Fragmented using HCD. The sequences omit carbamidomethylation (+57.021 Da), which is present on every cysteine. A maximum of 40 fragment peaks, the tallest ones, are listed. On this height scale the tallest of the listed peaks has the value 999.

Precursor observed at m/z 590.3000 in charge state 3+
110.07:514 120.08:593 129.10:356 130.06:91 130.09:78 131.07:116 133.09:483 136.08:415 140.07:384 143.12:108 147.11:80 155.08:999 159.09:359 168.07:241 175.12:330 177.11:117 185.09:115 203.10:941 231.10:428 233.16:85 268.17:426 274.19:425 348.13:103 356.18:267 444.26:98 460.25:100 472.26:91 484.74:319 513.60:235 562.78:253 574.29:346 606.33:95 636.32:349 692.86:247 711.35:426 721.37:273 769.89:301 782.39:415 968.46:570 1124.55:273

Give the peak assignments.
175.12 [y1 +R]; 274.19 [y2 +V]; 460.25 [y4 +GE]; 574.29 [y5 +N]; 711.35 [y6 +H]; 356.18 [y6(2+)]; 782.39 [y7 +A]; 968.46 [y8 +W]; 484.74 [y8(2+)]; 1124.55 [y10 +GV]; 562.78 [y10(2+)]; 636.32 [y11(2+) +F]; 692.86 [y12(2+) +L]; 721.37 [y13(2+) +G]; 769.89 [y14(2+) +P]; 513.60 [y14(3+)]; 231.10 [b2 +TE]; 203.10 [a2]; 155.08 [internal PG]; 268.17 [internal PGL]; 110.07 [imm(H)]; 120.08 [imm(F)]; 159.09 [imm(W)]

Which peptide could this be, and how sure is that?
  TEPGLFGVWAHNGEVR, probability 99%